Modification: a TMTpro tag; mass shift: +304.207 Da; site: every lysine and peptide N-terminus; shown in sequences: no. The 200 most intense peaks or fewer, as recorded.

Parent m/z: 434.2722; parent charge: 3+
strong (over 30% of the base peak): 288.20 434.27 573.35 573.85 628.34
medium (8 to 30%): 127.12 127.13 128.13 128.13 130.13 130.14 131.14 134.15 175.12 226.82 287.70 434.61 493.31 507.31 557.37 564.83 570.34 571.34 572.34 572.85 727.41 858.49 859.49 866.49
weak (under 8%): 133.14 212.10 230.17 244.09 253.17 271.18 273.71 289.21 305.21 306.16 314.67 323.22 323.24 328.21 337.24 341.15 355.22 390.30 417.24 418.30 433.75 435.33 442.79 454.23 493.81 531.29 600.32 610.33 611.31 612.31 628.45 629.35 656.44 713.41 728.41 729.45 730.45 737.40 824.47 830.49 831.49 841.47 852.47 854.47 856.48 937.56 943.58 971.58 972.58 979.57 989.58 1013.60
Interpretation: LRVPNEIR
Assignment confidence: 99%
Modified residues: only the fixed ones
Error: +0.0 ppm
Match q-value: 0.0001
Peak assignments: tag reporter 127.12; tag reporter 127.13; tag reporter 128.13; tag reporter 128.13; tag reporter 130.13; tag reporter 130.14; tag reporter 131.14; tag reporter 133.14; tag reporter 134.15; y1 175.12; internal PN 212.10; internal NE 244.09; y2-NH3 271.18; b2 2+ 287.70; y2 288.20; y2 isotope 289.21; whole tag 305.21; y5-NH3 2+ 306.16; y5 2+ 314.67; b3 2+ 337.24; internal PNE 341.15; a1 390.30; y3 417.24; b1 418.30; parent 3+ 434.27; parent 3+ isotope 434.61; b5 2+ 442.79; internal PNEI 454.23; b6 2+ 507.31; y4 531.29; b2-NH3 557.37; y5-H2O 610.33; y5-NH3 611.31; y5-NH3 isotope 612.31; y5 628.34; y5 isotope 629.35; b3-NH3 656.44; y6 727.41; y6 isotope 728.41; y7-NH3 866.49; b6 1013.60

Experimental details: Digested with trypsin. Which instrument? Orbitrap Fusion Lumos.